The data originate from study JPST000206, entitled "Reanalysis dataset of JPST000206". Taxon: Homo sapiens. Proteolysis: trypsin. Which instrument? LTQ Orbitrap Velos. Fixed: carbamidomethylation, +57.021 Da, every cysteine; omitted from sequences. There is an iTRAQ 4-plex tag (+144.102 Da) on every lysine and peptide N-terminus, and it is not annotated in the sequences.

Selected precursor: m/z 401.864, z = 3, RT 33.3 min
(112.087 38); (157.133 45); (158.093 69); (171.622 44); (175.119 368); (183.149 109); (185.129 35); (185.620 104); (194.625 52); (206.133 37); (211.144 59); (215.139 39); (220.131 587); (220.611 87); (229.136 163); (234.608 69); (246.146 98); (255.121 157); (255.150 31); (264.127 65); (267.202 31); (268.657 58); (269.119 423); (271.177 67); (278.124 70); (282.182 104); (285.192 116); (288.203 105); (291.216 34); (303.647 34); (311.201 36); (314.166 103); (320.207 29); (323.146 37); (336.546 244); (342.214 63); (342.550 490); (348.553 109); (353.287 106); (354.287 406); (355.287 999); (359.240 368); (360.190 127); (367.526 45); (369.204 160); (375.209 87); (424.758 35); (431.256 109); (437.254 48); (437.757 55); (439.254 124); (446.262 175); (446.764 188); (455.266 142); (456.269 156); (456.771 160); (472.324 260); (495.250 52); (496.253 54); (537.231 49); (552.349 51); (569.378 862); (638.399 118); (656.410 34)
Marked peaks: 175.119: y1 +R, 288.203: y2 +I, 359.240: y3 +A, 472.324: y4 +L, 569.378: y5 +P, 285.192: y5 2+, 234.608: b2 2+ +S[+79.9663]R, 158.093: y1-NH3, 271.177: y2-NH3, 342.214: y3-NH3, 552.349: y5-NH3, 638.399: y6-H3PO4, 185.620: b2-H3PO4 2+, 537.231: b3-H3PO4, 269.119: b3-H3PO4 2+, 369.204: p-H3PO4 3+, 282.182: int. PLA, 112.087: immonium R-NH3
Candidate sequences:
* S[+79.9663]RS[+79.9663]PLAIR	near certain, 99%
Calculated mass: 1202.5696 Da
Source protein: Serine/arginine repetitive matrix protein 2 (SRRM2, Q9UQ35)
Species: Homo sapiens
Residues whose order the peaks leave open: S1-R2